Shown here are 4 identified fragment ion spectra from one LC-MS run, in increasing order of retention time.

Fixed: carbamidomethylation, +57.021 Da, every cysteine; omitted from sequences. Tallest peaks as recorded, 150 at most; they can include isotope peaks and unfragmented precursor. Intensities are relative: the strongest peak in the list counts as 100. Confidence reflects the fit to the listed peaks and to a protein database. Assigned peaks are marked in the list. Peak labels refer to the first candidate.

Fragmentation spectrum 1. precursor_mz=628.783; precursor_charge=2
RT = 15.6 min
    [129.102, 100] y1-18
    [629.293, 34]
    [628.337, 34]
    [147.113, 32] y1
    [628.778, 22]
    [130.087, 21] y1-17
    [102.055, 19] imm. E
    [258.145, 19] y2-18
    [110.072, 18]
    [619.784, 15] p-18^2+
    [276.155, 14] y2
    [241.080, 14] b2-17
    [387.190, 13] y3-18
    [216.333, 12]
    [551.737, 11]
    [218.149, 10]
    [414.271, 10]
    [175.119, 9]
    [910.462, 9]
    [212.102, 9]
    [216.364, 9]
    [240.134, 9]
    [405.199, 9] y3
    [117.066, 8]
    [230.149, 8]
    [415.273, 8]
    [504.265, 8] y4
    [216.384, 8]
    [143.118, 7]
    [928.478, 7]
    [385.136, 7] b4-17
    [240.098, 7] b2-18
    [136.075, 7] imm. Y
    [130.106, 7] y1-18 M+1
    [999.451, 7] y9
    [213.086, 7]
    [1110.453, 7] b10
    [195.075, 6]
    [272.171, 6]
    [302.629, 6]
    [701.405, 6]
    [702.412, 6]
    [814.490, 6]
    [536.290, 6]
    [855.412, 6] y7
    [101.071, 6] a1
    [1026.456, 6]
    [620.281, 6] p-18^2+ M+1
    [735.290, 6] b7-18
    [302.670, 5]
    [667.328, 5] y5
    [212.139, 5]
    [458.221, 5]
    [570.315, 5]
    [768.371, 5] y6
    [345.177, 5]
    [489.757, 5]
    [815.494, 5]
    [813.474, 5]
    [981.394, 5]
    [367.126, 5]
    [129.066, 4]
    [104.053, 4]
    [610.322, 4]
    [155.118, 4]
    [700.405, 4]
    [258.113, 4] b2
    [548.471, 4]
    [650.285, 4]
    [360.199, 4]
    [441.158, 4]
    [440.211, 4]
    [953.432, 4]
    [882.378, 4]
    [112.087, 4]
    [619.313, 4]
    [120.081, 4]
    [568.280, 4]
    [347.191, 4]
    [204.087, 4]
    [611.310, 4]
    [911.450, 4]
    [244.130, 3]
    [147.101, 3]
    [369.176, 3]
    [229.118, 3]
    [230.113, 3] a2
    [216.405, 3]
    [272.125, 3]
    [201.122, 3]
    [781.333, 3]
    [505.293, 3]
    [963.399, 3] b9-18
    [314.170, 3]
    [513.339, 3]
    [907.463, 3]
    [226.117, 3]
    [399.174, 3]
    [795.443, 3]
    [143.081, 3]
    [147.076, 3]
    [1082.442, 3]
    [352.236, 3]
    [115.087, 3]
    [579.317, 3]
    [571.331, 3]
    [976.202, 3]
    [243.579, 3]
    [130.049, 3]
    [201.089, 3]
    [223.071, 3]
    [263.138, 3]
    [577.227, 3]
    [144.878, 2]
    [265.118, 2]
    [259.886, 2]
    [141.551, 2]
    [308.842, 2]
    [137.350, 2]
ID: QEGSSTYVEEK
Probability: 99%

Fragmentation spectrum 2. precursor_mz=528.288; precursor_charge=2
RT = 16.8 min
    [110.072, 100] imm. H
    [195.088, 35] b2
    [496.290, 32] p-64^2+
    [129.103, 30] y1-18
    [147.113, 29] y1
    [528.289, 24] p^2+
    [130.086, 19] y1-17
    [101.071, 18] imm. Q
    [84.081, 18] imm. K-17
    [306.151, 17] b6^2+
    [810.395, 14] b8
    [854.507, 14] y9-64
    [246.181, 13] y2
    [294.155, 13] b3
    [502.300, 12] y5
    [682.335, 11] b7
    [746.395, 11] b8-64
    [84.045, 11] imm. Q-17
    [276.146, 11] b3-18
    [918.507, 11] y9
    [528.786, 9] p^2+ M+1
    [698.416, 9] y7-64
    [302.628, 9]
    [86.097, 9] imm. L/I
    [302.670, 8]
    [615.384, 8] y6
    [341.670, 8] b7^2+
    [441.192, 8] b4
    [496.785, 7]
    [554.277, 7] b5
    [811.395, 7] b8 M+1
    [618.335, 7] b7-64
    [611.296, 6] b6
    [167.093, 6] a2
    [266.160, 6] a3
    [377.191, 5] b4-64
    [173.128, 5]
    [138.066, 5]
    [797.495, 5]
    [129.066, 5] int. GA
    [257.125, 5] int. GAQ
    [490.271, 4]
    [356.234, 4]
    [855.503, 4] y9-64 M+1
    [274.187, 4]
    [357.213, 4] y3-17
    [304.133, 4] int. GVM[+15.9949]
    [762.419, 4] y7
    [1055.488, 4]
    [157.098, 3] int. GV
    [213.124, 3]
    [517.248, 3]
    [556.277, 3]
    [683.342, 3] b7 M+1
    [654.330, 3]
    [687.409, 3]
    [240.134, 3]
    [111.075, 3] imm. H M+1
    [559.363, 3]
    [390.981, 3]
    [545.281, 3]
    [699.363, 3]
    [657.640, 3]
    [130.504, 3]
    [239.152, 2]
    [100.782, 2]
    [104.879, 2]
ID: HGVM[+15.9949]IGAQVK
Probability: 99%

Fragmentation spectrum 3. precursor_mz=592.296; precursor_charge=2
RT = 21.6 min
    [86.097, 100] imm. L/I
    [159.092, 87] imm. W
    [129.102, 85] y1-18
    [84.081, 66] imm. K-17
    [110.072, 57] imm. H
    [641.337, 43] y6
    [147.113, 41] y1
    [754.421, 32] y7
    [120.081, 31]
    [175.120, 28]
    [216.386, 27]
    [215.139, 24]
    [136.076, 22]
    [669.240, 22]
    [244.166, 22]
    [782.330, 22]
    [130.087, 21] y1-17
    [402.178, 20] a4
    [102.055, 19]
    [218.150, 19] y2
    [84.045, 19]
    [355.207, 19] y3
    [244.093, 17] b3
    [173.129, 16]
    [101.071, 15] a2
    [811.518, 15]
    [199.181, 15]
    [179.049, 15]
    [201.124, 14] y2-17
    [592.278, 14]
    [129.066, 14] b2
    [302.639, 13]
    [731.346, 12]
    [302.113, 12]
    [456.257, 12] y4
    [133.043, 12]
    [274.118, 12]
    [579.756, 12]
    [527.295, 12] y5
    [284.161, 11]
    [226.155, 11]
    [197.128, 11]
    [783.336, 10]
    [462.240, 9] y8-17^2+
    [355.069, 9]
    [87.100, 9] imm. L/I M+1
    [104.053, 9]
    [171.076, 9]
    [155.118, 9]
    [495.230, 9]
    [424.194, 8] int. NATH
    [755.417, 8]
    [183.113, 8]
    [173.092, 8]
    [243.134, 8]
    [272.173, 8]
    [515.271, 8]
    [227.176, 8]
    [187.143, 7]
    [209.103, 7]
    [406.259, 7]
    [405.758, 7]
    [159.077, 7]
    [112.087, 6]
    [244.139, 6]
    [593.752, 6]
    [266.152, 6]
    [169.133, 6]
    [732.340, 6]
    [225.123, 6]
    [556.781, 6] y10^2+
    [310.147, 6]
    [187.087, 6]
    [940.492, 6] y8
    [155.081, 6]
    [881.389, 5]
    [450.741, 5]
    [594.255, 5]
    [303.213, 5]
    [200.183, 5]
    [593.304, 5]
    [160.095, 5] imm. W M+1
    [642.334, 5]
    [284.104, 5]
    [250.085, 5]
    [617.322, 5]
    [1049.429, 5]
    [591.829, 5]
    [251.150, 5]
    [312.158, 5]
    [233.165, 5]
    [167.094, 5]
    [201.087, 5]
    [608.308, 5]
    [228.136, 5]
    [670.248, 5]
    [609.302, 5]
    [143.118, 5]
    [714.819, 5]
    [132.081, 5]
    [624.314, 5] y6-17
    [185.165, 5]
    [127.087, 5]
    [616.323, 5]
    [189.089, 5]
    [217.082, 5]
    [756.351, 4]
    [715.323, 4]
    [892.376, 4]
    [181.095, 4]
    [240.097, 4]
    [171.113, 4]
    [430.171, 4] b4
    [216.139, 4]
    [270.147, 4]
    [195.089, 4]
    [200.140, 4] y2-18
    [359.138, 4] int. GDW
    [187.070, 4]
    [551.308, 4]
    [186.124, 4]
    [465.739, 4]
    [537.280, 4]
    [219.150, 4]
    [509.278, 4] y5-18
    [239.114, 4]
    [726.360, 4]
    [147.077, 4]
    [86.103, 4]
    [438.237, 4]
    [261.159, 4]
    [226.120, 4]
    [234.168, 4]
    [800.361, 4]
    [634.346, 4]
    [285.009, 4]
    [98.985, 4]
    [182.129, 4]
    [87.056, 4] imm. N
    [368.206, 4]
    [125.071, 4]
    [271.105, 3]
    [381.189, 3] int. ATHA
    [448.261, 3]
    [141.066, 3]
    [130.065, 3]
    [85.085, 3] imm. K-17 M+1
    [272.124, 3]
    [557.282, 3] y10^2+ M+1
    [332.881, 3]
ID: AGDWLNATHAK
Probability: 99%

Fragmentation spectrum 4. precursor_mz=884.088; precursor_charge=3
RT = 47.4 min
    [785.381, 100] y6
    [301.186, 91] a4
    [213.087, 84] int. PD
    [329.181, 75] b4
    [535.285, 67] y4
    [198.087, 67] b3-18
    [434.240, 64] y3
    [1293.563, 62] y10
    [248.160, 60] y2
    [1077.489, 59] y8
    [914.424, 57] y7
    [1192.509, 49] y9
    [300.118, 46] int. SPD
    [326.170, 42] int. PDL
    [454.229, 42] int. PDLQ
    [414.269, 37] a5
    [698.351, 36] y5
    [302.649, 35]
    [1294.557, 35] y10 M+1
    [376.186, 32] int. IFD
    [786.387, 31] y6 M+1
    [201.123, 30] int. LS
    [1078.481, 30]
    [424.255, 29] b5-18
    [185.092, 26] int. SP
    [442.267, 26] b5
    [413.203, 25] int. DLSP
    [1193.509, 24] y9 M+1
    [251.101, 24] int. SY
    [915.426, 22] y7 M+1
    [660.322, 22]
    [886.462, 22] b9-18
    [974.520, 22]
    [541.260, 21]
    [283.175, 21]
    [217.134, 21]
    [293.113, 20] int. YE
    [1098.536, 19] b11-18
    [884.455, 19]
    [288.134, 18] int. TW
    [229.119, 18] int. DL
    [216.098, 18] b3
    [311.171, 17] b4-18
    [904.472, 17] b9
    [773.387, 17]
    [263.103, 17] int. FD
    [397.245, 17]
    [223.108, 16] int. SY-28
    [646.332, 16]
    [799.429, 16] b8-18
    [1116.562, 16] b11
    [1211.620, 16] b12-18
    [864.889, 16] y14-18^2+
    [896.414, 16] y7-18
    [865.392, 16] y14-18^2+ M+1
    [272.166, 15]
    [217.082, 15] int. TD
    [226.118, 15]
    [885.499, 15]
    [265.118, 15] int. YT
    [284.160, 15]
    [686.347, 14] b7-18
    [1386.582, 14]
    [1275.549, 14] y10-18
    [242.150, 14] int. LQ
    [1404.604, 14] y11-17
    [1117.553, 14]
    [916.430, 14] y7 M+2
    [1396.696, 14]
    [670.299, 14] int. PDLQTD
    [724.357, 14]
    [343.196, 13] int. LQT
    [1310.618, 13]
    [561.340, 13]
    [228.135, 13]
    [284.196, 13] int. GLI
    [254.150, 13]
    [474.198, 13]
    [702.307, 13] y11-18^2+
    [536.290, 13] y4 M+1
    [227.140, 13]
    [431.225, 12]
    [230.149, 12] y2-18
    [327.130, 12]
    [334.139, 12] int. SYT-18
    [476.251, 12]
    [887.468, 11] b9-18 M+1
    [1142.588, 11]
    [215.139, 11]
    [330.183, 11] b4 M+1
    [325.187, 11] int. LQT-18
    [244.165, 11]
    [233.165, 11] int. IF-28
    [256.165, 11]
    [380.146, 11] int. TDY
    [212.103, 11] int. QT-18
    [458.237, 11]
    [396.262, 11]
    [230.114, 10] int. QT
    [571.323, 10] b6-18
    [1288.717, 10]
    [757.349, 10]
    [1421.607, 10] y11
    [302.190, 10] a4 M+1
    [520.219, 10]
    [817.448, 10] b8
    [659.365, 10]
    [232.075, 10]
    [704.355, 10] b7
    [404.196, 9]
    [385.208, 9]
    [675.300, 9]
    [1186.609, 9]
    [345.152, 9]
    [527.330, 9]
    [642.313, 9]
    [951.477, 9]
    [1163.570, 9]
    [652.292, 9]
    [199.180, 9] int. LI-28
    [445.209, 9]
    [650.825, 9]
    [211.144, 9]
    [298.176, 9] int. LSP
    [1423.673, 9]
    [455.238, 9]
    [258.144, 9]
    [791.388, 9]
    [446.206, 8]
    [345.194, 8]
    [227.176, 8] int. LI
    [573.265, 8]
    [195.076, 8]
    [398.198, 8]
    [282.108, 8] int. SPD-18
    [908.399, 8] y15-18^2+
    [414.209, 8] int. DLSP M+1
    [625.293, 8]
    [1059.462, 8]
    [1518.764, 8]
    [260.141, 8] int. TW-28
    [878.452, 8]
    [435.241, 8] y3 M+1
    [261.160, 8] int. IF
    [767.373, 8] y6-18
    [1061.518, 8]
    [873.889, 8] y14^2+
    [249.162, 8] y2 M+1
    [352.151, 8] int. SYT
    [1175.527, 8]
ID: GTGLIFDLSPDLQTDYESYTWTK
Probability: 99%

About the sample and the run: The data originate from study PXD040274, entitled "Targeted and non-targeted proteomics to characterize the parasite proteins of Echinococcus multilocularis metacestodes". Species of origin: Echinococcus multilocularis. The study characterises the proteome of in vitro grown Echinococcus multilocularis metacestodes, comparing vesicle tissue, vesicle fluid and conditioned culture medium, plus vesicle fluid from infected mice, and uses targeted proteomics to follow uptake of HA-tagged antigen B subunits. Vesicle tissue lysed in 8 M urea, reduced, alkylated, short SDS-PAGE, lane cut into five slices, in-gel trypsin digestion; nanoLC C18 40-min gradient on Q Exactive, data-dependent top-10 label-free acquisition. Sample conditions: material: metacestode vesicle tissue; method: nanoLC C18, Q Exactive, data-dependent label-free. Proteolysis: trypsin. Acquired with HCD fragmentation.